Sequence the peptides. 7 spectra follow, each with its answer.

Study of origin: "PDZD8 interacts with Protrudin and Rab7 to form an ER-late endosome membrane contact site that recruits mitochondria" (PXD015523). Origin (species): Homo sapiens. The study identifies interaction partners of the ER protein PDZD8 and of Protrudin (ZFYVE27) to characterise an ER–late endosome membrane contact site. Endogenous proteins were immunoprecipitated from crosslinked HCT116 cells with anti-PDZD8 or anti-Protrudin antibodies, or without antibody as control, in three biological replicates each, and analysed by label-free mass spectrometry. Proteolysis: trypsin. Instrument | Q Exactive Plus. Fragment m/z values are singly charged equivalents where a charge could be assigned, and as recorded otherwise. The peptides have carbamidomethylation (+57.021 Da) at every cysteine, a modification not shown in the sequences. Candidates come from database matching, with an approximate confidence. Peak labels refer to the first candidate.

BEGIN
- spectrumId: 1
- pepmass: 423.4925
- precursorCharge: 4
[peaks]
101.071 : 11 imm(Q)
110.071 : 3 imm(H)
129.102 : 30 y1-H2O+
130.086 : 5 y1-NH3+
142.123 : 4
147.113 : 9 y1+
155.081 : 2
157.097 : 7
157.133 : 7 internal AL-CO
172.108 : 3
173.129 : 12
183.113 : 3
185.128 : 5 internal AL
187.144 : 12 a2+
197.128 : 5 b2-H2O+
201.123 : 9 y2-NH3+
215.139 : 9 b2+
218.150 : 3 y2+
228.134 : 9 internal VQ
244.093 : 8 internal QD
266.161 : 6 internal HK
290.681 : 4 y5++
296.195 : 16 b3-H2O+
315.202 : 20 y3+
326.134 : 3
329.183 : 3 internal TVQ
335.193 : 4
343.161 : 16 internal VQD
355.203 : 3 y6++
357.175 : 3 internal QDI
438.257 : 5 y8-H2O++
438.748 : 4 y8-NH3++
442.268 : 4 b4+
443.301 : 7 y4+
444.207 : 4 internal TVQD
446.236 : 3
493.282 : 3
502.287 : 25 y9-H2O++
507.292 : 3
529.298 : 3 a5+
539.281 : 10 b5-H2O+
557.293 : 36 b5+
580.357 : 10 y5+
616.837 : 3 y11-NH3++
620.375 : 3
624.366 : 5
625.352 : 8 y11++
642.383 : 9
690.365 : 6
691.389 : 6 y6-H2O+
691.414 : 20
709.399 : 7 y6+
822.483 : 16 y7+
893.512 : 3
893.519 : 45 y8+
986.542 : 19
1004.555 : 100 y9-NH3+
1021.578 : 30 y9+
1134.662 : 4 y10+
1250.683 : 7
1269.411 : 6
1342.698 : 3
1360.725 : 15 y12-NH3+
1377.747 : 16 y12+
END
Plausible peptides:
1) LTVQDIQALEHKPAK, probability 0.99
Molecular formula: C75H127N21O23; Precursor error: -0.3 ppm; Matched intensity: 81%; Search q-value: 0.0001; Species: Homo sapiens; Precursor neutral mass: 1689.941 Da; Order not fixed by the main ion series: L1-T2

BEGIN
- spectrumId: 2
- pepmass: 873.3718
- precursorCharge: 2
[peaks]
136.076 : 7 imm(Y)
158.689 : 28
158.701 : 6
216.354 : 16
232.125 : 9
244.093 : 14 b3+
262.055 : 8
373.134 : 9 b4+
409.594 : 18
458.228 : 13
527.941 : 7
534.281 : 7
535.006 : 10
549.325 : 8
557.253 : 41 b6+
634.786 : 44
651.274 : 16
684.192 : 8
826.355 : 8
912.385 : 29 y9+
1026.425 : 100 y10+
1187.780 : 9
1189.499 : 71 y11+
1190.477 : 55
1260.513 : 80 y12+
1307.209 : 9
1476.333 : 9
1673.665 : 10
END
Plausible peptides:
1) AGDELAYNSSSACASSR, probability 0.90
Molecular formula: C68H108N22O30S; Precursor error: -1.8 ppm; Matched intensity: 54%; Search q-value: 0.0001; Species: Homo sapiens; Precursor neutral mass: 1744.729 Da; Order not fixed by the main ion series: A1-D3, S9-R17

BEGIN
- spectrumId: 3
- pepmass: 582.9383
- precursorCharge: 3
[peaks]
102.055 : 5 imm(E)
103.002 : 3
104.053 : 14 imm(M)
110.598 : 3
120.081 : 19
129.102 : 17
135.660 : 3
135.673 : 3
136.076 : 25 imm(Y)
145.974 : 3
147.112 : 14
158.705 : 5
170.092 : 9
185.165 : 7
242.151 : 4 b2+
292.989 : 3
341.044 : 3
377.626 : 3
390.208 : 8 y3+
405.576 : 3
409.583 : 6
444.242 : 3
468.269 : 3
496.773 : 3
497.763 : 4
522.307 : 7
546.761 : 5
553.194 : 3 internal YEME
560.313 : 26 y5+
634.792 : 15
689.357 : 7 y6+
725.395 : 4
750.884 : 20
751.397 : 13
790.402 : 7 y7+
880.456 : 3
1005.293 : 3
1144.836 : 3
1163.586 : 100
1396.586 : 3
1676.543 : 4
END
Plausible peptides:
1) IQYEMEYTEGISQR, probability 0.90
Molecular formula: C75H115N19O27S; Precursor error: +0.0 ppm; Matched intensity: 25%; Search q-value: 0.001; Species: Homo sapiens; Precursor neutral mass: 1745.793 Da; Order not fixed by the main ion series: I1-Q2, Y3-Y7, G10-I11, S12-R14

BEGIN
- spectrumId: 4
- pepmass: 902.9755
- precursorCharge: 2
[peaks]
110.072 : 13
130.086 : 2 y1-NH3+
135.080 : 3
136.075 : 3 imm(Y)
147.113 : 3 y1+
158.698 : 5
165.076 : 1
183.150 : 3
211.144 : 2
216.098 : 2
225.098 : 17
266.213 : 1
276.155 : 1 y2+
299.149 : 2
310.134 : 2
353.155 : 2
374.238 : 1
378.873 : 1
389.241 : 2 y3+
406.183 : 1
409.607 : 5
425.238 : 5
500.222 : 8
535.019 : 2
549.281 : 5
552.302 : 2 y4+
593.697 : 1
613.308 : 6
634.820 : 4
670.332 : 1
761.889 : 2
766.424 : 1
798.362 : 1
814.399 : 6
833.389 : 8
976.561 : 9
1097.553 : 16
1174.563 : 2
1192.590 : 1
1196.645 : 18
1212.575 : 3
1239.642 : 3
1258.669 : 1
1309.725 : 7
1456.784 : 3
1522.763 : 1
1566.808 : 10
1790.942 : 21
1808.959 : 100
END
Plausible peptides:
1) GAQELDNVIKQGYLEK, probability 0.90
Molecular formula: C79H129N21O27; Precursor error: -0.1 ppm; Matched intensity: 4%; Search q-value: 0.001; Species: Homo sapiens; Precursor neutral mass: 1803.936 Da; Order not fixed by the main ion series: G1-G12

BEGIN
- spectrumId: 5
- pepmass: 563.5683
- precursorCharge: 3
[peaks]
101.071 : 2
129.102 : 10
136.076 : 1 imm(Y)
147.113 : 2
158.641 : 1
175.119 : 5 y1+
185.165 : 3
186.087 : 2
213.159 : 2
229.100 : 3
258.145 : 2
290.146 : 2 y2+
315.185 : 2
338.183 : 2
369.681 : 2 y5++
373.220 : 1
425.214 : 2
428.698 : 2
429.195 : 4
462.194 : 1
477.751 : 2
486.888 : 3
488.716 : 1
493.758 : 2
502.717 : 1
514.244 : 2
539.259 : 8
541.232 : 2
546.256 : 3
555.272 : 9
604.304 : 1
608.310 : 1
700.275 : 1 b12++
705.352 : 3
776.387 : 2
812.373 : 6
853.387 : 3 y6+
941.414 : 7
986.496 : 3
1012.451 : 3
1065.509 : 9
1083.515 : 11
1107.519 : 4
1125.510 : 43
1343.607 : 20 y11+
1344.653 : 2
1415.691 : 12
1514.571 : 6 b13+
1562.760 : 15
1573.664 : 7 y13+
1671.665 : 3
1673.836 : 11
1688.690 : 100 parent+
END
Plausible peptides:
1) DDDYRGGGDRYEDR, probability 0.90
Molecular formula: C67H97N23O29; Precursor error: +0.5 ppm; Matched intensity: 41%; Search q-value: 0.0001; Species: Homo sapiens; Precursor neutral mass: 1687.683 Da; Order not fixed by the main ion series: Y4-G8, R10-E12

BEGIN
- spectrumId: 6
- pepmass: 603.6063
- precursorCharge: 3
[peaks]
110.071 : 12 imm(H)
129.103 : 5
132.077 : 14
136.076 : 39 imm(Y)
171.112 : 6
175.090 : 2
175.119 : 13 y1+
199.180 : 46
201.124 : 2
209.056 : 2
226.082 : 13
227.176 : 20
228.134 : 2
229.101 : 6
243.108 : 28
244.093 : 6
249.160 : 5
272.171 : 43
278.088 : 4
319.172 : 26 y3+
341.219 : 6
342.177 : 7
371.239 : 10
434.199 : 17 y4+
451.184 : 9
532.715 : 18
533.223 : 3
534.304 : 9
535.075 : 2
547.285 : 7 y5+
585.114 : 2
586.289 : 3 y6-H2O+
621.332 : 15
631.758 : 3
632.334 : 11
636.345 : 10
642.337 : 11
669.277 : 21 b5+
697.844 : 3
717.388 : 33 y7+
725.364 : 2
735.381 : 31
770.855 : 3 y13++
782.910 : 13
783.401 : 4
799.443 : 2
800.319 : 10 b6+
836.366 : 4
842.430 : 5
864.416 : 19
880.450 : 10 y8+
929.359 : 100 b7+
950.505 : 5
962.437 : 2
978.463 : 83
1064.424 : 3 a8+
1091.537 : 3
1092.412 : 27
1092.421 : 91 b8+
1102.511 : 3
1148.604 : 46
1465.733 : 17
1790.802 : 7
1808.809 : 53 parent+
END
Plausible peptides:
1) HMREDMEYIGLDSGR, probability 0.99
Molecular formula: C74H117N23O26S2; Precursor error: -0.6 ppm; Matched intensity: 42%; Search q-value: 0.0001; Species: Homo sapiens; Precursor neutral mass: 1807.797 Da; Order not fixed by the main ion series: H1-M2, R3-D5, I9-G10, S13-G14

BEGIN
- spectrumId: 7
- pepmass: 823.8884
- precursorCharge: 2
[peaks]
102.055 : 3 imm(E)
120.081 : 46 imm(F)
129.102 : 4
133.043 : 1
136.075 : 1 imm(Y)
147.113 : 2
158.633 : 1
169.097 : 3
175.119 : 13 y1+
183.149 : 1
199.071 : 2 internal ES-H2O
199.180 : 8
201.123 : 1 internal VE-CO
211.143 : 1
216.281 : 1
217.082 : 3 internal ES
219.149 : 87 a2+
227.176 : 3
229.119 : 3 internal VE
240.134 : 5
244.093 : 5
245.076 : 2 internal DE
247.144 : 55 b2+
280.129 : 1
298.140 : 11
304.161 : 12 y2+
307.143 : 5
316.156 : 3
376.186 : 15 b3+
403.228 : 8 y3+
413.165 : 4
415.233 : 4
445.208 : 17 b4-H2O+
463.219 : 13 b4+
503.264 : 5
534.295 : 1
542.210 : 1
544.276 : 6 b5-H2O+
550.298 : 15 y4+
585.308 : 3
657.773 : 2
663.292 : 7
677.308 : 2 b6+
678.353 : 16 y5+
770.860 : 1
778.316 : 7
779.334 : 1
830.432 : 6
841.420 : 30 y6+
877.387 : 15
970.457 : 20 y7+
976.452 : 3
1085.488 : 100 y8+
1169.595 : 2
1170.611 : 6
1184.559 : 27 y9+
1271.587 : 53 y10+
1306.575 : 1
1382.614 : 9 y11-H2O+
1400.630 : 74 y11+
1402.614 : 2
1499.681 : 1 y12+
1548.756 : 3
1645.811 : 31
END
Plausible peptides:
1) FVESVDEYQFVER, probability 0.99
Molecular formula: C75H107N17O25; Precursor error: -0.1 ppm; Matched intensity: 80%; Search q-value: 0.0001; Species: Homo sapiens; Precursor neutral mass: 1645.762 Da; Order not fixed by the main ion series: none